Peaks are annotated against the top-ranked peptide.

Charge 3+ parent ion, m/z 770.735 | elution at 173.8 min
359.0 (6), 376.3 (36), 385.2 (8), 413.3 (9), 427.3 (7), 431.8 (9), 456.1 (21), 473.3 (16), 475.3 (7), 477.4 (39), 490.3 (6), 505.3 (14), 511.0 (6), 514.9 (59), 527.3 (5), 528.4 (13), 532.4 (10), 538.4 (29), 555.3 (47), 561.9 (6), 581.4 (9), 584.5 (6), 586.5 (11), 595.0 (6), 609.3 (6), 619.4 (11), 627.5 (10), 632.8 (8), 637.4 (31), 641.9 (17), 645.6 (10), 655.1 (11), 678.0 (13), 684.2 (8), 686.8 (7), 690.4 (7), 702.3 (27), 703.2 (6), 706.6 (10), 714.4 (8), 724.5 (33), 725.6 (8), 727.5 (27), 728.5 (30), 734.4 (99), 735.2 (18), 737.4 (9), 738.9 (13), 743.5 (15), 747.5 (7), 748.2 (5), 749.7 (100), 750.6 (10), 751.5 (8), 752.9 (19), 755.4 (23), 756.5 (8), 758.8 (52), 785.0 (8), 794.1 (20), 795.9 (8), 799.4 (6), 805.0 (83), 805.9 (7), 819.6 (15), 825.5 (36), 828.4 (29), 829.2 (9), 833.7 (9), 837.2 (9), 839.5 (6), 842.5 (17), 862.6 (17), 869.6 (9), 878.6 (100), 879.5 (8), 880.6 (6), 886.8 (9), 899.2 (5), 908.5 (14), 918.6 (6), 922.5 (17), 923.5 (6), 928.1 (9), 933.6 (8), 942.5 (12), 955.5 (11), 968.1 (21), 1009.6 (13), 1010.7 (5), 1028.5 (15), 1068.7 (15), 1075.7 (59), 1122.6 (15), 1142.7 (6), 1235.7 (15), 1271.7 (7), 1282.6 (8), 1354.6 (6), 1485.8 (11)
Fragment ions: 376.3 is y1 +K[+229.1629]; 477.4 is y2 +T; 637.4 is y3 +C[+57.0215]; 724.5 is y4 +S; 825.5 is y5 +T; 413.3 is y5^2+; 1282.6 is y9; 641.9 is y9^2+; 842.5 is y12^2+ +QC[+57.0215]L; 899.2 is y13^2+ +L; 942.5 is y14^2+ +S; 427.3 is b4; 627.5 is b6 +SL; 755.4 is b7 +Q; 1028.5 is b9 +C[+57.0215]L; 514.9 is b9^2+; 1142.7 is b10 +N; 1271.7 is b11 +E; 1485.8 is b13 +TL; 743.5 is b13^2+; 794.1 is b14^2+ +T; 968.1 is b17^2+ +SC[+57.0215]T; 933.6 is y14-H2O^2+; 737.4 is b7-H2O; 678.0 is b12-H2O^2+; 734.4 is b13-H2O^2+; 785.0 is b14-H2O^2+; 828.4 is b15-H2O^2+; 908.5 is b16-H2O^2+; 727.5 is a7; 725.6 is y4 iso1; 756.5 is b7 iso1
Assignment: LELASLQC[+57.0215]LNETLTSC[+57.0215]TK[+229.1629] (prob. 0.99)
Modifications: carbamidomethylation on C8, carbamidomethylation on C16 and a TMT 6/10/11-plex tag on K18
Share of listed intensity explained: 38%
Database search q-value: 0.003
Protein: DnaJ homolog subfamily C member 2 (DNAJC2, Q99543)
Residues: 387-404
Protein's organism: Homo sapiens
Observed mass: 2309.183 Da
Residues the ladder does not order: L1-A4, C8-L9, T12-L13

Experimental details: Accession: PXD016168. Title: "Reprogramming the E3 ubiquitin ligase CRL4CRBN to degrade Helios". The sample under study is from Homo sapiens. Proteolytic enzyme: trypsin. Recorded with CID fragmentation (instrument: Orbitrap Fusion Lumos). MS2 resolution: low (0.5 m/z tolerance).